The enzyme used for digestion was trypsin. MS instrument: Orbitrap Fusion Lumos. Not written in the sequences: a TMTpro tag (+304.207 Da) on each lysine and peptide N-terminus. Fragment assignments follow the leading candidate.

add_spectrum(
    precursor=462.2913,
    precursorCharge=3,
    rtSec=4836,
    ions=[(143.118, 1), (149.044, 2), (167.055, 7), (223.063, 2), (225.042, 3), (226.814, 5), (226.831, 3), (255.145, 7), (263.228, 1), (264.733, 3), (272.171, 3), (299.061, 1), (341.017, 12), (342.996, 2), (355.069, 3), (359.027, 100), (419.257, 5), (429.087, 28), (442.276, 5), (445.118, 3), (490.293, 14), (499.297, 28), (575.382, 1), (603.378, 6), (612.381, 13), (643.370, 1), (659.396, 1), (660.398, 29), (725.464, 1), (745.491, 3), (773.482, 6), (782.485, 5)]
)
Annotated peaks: 660.398 [b4], 499.297 [y5], 490.293 [b2], 612.381 [y6], 255.145 [y2-NH3], 603.378 [b3], 773.482 [b5], 419.257 [b1], 782.485 [y8], 442.276 [y4], 272.171 [y2], 745.491 [a5], 575.382 [a3], 725.464 [y7], 643.370 [b4-NH3]
Best candidate: NALGILGGIPR, 99%
PTMs: only the fixed ones | Chemical formula: C56[13C]7H110N16[15N]2O16 | Monoisotopic mass: 1383.8523 Da | Precursor neutral mass: 1383.852 Da | Residues whose order the peaks leave open: G8-I9, P10-R11